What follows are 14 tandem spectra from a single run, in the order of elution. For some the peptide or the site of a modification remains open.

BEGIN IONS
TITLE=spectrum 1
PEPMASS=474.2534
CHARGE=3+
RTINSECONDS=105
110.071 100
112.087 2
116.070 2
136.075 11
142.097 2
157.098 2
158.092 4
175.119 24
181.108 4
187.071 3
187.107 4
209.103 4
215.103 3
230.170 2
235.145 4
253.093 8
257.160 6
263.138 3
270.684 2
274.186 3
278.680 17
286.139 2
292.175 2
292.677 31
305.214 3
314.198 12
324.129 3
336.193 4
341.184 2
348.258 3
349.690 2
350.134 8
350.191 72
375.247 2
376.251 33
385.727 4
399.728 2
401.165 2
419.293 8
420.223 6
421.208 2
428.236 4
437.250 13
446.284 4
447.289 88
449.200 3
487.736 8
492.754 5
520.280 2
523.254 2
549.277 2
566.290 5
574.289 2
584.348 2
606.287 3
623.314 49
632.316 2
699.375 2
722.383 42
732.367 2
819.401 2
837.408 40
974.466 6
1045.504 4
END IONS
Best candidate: [+304.2071]-AAHDVGEYVR, probability 0.99
Calculated monoisotopic mass: 1419.7431 Da; Taxon: Homo sapiens
Labelled peaks: 110.071 -> H immonium, 112.087 -> R-NH3 immonium, 136.075 -> Y immonium, 157.098 -> internal VG, 158.092 -> y1-NH3, 175.119 -> y1, 181.108 -> internal AH-CO, 187.071 -> internal GE, 187.107 -> internal DV-CO, 209.103 -> internal AH, 215.103 -> internal DV, 235.145 -> internal YV-CO, 253.093 -> internal HD, 257.160 -> y2-NH3, 263.138 -> internal YV, 274.186 -> y2, 286.139 -> internal VGE, 292.677 -> b3^2, 305.214 -> whole tag, 324.129 -> internal AHD, 341.184 -> b4-H2O^2, 348.258 -> a1, 350.134 -> internal GEY, 350.191 -> b4^2, 376.251 -> b1, 399.728 -> b5^2, 401.165 -> internal DVGE, 419.293 -> a2, 420.223 -> y3-NH3, 428.236 -> b6^2, 437.250 -> y3, 447.289 -> b2, 449.200 -> internal VGEY, 487.736 -> y8^2, 492.754 -> b7^2, 523.254 -> y9^2, 566.290 -> y4, 574.289 -> b8^2, 584.348 -> b3, 606.287 -> y5-NH3, 623.314 -> y5, 699.375 -> b4, 722.383 -> y6, 819.401 -> y7-H2O, 837.408 -> y7, 974.466 -> y8, 1045.504 -> y9

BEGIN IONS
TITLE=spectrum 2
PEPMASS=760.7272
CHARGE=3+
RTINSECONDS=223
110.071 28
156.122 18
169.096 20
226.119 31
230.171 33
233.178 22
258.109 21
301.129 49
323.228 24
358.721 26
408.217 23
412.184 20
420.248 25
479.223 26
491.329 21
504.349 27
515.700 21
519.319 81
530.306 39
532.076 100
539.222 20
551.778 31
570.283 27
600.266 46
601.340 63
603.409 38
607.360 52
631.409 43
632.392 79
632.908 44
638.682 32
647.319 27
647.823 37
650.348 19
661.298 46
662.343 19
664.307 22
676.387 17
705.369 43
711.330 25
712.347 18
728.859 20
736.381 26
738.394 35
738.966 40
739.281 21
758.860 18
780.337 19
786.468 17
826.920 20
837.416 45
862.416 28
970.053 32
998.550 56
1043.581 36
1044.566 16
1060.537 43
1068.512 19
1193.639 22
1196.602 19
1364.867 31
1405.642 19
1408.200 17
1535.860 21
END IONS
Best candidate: [+304.2071]-DVLPGAEGPASGEGHAGNLAR with an M+1 precursor, probability 0.99
Calculated monoisotopic mass: 2278.1627 Da; Taxon: Homo sapiens
Labelled peaks: 110.071 -> H immonium, 226.119 -> internal PGA, 258.109 -> internal GAE, 412.184 -> internal PGAEG, 420.248 -> b1, 519.319 -> b2, 530.306 -> y5, 570.283 -> y12^2, 601.340 -> y6, 632.392 -> b3, 647.319 -> y14^2, 647.823 -> y14^2+i, 738.394 -> y7, 786.468 -> b5, 1043.581 -> b8, 1068.512 -> y11, 1193.639 -> b10-H2O, 1405.642 -> y15-NH3

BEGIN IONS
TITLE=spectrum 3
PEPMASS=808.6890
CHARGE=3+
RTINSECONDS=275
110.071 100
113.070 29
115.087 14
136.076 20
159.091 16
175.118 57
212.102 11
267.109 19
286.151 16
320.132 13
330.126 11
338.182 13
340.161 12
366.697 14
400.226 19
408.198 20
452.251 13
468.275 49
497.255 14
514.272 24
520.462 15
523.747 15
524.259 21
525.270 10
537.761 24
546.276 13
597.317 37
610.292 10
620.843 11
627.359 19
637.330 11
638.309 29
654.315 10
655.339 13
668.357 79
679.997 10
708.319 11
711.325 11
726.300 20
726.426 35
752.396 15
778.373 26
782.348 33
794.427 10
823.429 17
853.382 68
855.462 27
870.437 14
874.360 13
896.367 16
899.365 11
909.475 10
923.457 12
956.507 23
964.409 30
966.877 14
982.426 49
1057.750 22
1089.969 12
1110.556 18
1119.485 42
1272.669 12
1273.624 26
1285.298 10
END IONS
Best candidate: [+304.2071]-YEAM[+15.9949]ASSNMHEAEEWYR, probability 0.80 or [+304.2071]-YEAMASSNM[+15.9949]HEAEEWYR, probability 0.15
The doubt is over which residue is modified.
Taxon: Homo sapiens
Labelled peaks (top candidate): 110.071 -> H immonium, 136.076 -> Y immonium, 159.091 -> W immonium, 175.118 -> y1, 267.109 -> internal HE, 330.126 -> internal EAE, 338.182 -> y2, 468.275 -> b1, 524.259 -> y3, 597.317 -> b2, 668.357 -> b3, 726.300 -> y11^2, 782.348 -> y5, 853.382 -> y6, 964.409 -> y7-H2O, 982.426 -> y7, 1119.485 -> y8

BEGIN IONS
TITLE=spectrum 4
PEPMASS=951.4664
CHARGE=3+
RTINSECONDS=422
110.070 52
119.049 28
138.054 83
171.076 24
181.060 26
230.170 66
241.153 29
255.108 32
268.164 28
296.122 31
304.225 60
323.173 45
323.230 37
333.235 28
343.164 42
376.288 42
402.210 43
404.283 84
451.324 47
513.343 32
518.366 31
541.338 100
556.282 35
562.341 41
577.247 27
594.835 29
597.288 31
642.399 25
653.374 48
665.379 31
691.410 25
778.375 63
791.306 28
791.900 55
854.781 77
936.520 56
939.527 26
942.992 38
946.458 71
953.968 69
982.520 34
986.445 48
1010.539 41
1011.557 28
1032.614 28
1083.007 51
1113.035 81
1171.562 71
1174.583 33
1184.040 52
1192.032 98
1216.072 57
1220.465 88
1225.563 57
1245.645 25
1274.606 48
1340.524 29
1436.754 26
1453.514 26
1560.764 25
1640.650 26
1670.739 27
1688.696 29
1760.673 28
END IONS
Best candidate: [+304.2071]-VHTPSGAVEEC[+57.0215]YVSELDSDK[+304.2071] and a sodium ion in place of a proton (+21.982 Da), position not fixed by the fragments, probability 0.40 or something unlisted, probability 0.60
Labelled peaks: 110.070 -> H immonium, 376.288 -> a1, 404.283 -> b1, 451.324 -> y1, 513.343 -> a2, 541.338 -> b2, 642.399 -> b3, 653.374 -> y3, 936.520 -> b7-H2O, 986.445 -> b15^2, 1010.539 -> y6, 1216.072 -> y19-H2O^2, 1670.739 -> y11

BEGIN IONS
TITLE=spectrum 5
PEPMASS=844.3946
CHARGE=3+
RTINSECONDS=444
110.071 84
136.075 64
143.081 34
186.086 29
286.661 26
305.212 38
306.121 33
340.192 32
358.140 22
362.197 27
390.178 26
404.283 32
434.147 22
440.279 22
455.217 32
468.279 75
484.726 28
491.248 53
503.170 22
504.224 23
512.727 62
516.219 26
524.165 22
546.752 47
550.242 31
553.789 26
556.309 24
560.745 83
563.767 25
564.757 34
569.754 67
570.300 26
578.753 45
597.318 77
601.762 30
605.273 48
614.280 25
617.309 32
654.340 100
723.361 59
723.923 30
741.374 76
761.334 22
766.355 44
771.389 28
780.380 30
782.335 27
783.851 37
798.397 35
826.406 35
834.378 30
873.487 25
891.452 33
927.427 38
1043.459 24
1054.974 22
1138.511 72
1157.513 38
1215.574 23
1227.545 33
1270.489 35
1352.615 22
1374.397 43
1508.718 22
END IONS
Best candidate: no peptide assigned

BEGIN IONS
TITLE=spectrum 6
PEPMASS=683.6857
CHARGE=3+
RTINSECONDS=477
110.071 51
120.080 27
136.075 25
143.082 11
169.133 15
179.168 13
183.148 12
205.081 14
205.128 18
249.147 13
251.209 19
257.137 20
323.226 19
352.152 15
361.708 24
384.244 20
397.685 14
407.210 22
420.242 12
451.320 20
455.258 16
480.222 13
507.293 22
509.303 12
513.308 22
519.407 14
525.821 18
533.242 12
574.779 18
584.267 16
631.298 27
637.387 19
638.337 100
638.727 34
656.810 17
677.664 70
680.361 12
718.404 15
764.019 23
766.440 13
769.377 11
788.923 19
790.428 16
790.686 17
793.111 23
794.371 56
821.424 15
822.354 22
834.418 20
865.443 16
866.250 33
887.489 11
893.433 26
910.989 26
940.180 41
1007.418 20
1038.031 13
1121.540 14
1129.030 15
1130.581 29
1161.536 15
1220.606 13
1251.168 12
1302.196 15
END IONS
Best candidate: [+304.2071]-DMN[+0.9840]QVLDAYENK[+304.2071], probability 0.40 or [+304.2071]-DMNQ[+0.9840]VLDAYENK[+304.2071], probability 0.15 or something unlisted, probability 0.45
The doubt is over which residue is modified.
Labelled peaks (top candidate): 136.075 -> Y immonium, 420.242 -> b1, 451.320 -> y1, 794.371 -> b4, 865.443 -> a5, 893.433 -> b5, 1121.540 -> b7

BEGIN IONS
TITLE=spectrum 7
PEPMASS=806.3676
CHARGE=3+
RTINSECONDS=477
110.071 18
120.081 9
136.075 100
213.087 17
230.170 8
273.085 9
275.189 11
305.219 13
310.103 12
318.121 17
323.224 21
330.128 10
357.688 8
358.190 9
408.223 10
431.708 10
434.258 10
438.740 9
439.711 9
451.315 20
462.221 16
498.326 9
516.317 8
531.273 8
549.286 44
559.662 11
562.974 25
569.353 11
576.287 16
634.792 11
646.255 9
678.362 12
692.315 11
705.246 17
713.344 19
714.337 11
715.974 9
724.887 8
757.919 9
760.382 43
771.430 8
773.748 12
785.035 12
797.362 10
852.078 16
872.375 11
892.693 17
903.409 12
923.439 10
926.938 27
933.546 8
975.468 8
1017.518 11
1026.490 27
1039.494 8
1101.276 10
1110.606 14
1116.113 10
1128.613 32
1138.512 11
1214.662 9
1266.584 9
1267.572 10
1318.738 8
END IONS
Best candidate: [+304.2071]-EDPNYYSYLEM[+15.9949]DLQC[+57.0215]R with an M+1 precursor, probability 0.45 or something unlisted, probability 0.55
Labelled peaks: 136.075 -> Y immonium, 318.121 -> y2-NH3, 434.258 -> b1, 531.273 -> b2-H2O, 549.286 -> b2, 576.287 -> y4, 760.382 -> b4, 923.439 -> b5, 1266.584 -> y10-CH4SO

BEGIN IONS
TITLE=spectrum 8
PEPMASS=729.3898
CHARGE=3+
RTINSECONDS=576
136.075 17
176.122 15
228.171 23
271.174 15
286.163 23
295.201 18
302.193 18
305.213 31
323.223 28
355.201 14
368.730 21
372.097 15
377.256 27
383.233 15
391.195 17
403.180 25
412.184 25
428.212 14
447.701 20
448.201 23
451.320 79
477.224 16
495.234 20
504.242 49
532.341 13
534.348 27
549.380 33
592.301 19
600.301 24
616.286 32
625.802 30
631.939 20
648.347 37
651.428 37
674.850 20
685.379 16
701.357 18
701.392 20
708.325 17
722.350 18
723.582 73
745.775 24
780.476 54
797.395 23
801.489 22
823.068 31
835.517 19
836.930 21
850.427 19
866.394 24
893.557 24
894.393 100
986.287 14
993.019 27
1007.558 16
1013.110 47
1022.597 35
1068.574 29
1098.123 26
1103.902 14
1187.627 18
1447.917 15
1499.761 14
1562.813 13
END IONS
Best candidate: [+304.2071]-EC[+57.0215]DNALRELETVK[+304.2071] with an M+1 precursor, probability 0.55 or [+304.2071]-EC[+57.0215]DN[+0.9840]ALRELETVK[+304.2071], probability 0.35
The 1 Da shift has two readings: isotope or deamidation.
Taxon: Homo sapiens
Labelled peaks (top candidate): 305.213 -> whole tag, 451.320 -> y1, 651.428 -> y3, 780.476 -> y4, 866.394 -> a5, 893.557 -> y5, 894.393 -> b5, 1022.597 -> y6

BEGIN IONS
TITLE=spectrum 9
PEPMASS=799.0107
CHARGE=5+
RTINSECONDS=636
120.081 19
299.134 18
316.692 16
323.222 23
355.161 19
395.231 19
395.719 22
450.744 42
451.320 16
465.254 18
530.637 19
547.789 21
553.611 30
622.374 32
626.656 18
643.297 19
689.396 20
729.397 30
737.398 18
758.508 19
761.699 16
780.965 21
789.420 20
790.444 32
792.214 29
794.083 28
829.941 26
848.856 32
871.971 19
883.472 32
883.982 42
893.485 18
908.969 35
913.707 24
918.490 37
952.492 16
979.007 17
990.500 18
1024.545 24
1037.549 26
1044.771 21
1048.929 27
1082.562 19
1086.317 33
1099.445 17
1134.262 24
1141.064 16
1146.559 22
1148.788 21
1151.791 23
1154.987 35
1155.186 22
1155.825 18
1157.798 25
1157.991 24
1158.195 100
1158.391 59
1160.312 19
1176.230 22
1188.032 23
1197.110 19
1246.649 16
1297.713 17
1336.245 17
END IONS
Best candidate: [+304.2071]-GAQAGTQVEEAEAEAVAVASGTAGGDDGGASGRPLPK[+304.2071] with an M+1 precursor, probability 0.90
Calculated monoisotopic mass: 3989.0223 Da; Taxon: Homo sapiens
Labelled peaks: 451.320 -> y1, 622.374 -> y10^2, 689.396 -> b5, 737.398 -> y12^2, 758.508 -> y4, 790.444 -> b6, 829.941 -> y15^2, 871.971 -> y16-NH3^2, 908.969 -> y17^2, 918.490 -> b7, 952.492 -> y18^2, 979.007 -> y19-H2O^2, 1037.549 -> y20^2

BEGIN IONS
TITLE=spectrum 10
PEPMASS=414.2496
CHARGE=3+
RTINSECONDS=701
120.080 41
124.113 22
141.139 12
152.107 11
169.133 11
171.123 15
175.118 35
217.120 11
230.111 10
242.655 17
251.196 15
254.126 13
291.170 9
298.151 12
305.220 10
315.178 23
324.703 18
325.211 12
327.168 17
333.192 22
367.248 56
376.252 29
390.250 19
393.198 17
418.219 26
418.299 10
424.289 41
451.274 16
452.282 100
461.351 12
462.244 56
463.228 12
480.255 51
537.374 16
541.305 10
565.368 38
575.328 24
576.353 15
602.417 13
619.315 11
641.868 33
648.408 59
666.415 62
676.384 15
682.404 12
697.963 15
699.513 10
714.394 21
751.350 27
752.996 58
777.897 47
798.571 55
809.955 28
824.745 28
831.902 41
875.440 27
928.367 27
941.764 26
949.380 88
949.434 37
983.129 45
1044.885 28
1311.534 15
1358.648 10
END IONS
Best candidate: unknown

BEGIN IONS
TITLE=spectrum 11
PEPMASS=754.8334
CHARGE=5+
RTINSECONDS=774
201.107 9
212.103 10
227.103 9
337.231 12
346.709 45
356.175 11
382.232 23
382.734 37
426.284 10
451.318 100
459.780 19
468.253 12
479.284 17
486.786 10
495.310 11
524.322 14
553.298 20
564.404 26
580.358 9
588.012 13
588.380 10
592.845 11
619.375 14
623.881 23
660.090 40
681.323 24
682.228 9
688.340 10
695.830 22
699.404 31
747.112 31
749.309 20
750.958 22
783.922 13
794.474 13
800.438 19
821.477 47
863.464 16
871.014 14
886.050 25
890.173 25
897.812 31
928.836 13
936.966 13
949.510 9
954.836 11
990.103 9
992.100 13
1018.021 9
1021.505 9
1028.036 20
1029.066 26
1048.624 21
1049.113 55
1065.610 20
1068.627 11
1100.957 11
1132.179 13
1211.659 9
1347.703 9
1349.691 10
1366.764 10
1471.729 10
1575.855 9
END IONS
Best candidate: [+304.2071]-HLHAILGPMLLNRPLDGVTNSLPSPEQLK[+304.2071] with an M+1 precursor, probability 0.80 or something unlisted, probability 0.20
Labelled peaks: 346.709 -> b3^2, 382.232 -> b4^2, 382.734 -> b4^2+i, 451.318 -> y1, 459.780 -> y5^2, 495.310 -> b6^2, 564.404 -> y2, 699.404 -> b16^3, 750.958 -> b11^2, 800.438 -> y12-NH3^2, 1048.624 -> b16^2, 1068.627 -> b17-NH3^2

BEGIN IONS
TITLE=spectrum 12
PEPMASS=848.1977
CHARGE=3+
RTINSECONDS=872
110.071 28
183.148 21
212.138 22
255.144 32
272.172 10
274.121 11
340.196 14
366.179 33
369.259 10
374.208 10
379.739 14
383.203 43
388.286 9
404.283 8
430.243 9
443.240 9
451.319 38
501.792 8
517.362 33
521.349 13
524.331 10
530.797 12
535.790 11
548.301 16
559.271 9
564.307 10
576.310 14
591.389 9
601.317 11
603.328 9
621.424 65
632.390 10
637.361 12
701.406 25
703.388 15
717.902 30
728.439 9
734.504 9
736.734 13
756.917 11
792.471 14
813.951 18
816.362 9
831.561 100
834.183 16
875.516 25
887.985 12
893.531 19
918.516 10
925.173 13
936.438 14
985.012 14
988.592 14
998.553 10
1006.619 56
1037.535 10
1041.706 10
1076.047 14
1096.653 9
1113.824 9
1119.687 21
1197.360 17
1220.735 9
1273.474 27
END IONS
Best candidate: [+304.2071]-VLSSTTLLPRQ[+0.9840]PLPLGIK[+304.2071], probability 0.85 or something unlisted, probability 0.15
Calculated monoisotopic mass: 2541.5755 Da; Taxon: Homo sapiens
Labelled peaks: 383.203 -> internal PRQ[+0.9840], 404.283 -> b1, 451.319 -> y1, 517.362 -> b2, 521.349 -> y7^2, 591.389 -> internal PLPLGI, 621.424 -> y3, 734.504 -> y4, 792.471 -> b5, 831.561 -> y5, 875.516 -> b6-H2O, 893.531 -> b6, 988.592 -> b7-H2O, 1006.619 -> b7, 1041.706 -> y7, 1119.687 -> b8

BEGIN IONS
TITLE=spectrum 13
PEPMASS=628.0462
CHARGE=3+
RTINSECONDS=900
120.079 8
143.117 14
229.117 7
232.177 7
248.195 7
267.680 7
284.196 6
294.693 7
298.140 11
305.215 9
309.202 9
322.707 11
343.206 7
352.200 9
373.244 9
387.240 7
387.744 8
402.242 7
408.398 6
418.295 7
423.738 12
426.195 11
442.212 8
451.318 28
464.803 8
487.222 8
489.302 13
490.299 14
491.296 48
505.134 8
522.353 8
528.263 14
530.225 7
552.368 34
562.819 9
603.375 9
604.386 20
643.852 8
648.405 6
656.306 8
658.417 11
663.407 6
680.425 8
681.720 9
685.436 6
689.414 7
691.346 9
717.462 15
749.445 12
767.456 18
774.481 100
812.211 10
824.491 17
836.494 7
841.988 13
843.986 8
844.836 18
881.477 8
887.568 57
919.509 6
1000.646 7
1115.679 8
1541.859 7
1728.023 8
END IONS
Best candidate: [+304.2071]-WLLGLLN[+0.9840]SQTK[+304.2071], probability 0.90
Calculated monoisotopic mass: 1881.1221 Da; Taxon: Homo sapiens
Labelled peaks: 229.117 -> internal LN[+0.9840], 267.680 -> y2-H2O^2, 284.196 -> internal LLG, 305.215 -> whole tag, 451.318 -> y1, 491.296 -> b1, 552.368 -> y2, 604.386 -> b2, 663.407 -> y3-NH3, 680.425 -> y3, 717.462 -> b3, 749.445 -> y4-H2O, 767.456 -> y4, 774.481 -> b4, 887.568 -> b5, 1000.646 -> b6, 1115.679 -> b7

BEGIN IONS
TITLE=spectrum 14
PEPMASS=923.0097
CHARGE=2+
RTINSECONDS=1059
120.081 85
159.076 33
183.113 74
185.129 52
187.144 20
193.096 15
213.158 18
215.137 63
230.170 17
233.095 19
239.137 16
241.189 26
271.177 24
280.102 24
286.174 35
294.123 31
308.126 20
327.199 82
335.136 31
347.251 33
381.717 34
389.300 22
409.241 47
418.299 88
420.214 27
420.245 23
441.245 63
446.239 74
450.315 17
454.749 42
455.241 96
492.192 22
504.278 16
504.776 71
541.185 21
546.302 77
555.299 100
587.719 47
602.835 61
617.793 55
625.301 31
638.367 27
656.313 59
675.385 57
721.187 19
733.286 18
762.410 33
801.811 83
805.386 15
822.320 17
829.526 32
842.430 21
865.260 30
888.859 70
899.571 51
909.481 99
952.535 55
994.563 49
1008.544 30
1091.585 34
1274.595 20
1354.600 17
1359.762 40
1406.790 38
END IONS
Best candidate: [+304.2071]-LPC[+57.0215]SFVTLALLGSY, probability 0.75 or something unlisted, probability 0.25
Labelled peaks: 120.081 -> F immonium, 308.126 -> y3-H2O, 418.299 -> b1, 675.385 -> b3, 762.410 -> b4, 909.481 -> b5, 1008.544 -> b6, 1091.585 -> b7-H2O, 1406.790 -> b10

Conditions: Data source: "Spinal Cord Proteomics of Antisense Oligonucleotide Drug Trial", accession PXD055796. Sample source (organism): Homo sapiens. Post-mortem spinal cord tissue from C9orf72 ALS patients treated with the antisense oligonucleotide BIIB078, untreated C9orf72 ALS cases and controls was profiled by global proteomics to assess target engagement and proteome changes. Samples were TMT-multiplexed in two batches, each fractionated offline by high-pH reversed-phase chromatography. The proteins had been digested by trypsin. The instrument in this experiment was Orbitrap Astral; ions were fragmented by HCD.